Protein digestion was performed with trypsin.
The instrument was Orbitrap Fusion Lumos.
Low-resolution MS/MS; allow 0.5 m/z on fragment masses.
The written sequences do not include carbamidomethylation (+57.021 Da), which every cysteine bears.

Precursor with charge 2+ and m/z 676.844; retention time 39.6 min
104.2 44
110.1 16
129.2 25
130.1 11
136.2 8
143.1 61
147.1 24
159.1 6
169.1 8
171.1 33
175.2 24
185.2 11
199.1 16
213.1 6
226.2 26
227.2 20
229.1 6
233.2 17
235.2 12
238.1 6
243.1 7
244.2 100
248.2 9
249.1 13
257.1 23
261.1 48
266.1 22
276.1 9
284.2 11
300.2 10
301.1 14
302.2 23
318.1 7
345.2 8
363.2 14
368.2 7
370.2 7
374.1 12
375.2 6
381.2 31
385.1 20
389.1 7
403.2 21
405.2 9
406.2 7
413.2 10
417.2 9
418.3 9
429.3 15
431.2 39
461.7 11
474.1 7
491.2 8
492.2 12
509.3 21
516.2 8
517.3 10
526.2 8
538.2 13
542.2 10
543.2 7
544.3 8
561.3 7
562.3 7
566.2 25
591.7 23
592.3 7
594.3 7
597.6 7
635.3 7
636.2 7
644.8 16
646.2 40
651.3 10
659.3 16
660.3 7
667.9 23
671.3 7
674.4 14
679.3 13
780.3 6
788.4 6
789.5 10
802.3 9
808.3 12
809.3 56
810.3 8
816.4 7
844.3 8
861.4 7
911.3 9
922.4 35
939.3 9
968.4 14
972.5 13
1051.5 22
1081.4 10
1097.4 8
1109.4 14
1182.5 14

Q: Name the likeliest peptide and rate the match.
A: GLMEIYHQHPK
Match confidence: secure
Could also be: -

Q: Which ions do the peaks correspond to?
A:
ion	m/z
y1	147.1
y2	244.2
y3	381.2
y4	509.3
y5	646.2
y6	809.3
y6^2	405.2
y7	922.4
y8	1051.5
y9	1182.5
b2	171.1
b3	302.2
b4	431.2
b5	544.3
b7	844.3
b8	972.5
b9	1109.4
y1-H2O	129.2
y2-H2O	226.2
y3-H2O	363.2
y4-H2O	491.2
b3-H2O	284.2
b4-H2O	413.2
a2	143.1
a4	403.2
a7	816.4
b5-H2O or y8^2	526.2
precursor-H2O^2	667.9
immonium M	104.2
immonium H	110.1
immonium Y	136.2
y6 13C	810.3

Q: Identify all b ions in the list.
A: b2, b3, b4, b5, b7, b8 and b9.

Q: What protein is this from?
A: Uncharacterized protein (SPN3US_0178, G5DES1), residues 105 to 115.

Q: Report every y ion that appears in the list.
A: y1, y2, y3, y4, y5, y6, y7, y8 and y9.

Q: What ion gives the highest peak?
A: m/z 244.2 is assigned as y2, that is, the last 2 residues (PK), charge 1+.